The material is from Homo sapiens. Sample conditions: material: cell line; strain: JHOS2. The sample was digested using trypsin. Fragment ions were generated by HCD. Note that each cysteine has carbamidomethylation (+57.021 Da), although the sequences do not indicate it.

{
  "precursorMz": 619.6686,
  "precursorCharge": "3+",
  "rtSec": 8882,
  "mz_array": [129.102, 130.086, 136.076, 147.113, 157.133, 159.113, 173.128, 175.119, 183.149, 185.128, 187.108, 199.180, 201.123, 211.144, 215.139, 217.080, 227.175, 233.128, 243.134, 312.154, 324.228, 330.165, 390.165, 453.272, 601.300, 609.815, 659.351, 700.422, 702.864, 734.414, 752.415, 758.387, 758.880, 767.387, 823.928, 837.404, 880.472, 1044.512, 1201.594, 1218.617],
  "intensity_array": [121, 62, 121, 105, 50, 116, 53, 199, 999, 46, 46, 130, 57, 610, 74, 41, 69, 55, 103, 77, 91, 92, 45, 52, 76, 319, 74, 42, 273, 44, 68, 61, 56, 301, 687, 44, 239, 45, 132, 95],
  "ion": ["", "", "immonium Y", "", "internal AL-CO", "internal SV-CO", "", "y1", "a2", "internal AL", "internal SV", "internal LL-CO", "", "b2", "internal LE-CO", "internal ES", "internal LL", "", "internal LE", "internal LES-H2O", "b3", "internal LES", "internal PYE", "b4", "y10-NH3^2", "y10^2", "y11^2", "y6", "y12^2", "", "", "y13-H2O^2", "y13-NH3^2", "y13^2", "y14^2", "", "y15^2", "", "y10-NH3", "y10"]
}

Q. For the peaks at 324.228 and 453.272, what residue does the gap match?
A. The peaks are 129.044 apart, matching glutamate (E) with residue mass 129.043.

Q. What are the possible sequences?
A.
1. PLLESVPYEEALANRR | 99%

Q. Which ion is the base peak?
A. That peak, m/z 183.149, is a2: the first 2 residues (PL), charge 1+, minus CO.

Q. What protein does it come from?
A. Protein phosphatase 1 regulatory subunit 21 (PPP1R21, Q6ZMI0), residues 534 to 549.